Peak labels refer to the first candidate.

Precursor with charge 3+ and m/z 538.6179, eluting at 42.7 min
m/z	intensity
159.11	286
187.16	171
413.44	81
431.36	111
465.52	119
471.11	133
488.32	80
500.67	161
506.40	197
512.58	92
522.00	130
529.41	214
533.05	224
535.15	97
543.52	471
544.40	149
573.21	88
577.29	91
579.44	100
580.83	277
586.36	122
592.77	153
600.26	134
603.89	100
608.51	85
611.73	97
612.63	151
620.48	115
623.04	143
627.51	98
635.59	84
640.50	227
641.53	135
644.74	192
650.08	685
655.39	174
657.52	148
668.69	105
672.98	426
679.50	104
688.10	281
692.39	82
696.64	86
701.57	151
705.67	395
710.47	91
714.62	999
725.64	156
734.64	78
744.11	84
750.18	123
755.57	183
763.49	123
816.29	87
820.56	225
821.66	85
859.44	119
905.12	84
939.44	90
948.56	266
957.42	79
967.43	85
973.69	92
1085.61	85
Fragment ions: 714.62 y11^2, 650.08 y10^2, 543.52 y8^2, 705.67 y11-H2O^2, 159.11 a2, 948.56 y7, 640.50 y5-NH3, 820.56 y6, 529.41 b5, 187.16 b2, 592.77 y9^2 or b10^2, 544.40 y4, 657.52 y5, 750.18 y12^2, 431.36 y3, 939.44 b8-H2O, 821.66 y6+i, 1085.61 y8, 957.42 b8, 734.64 b12^2
Putative IDs:
1) DAENVHQYLLQRK	0.99
Mods: none; Formula: C70H112N22O22; Matched intensity: 46%; Protein: Puromycin-sensitive aminopeptidase isoform X1 (NPEPPS, A0A6J0T2U7); Taxon: Pogona vitticeps; Observed mass: 1612.832 Da; Residues the ladder does not order: N4-V5, Q11-R12

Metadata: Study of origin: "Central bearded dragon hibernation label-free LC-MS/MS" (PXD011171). Source organism: Pogona vitticeps. Enzyme: trypsin. The mass spectrometer was Orbitrap Fusion Lumos. Expect fragment mass errors of up to 0.5 m/z.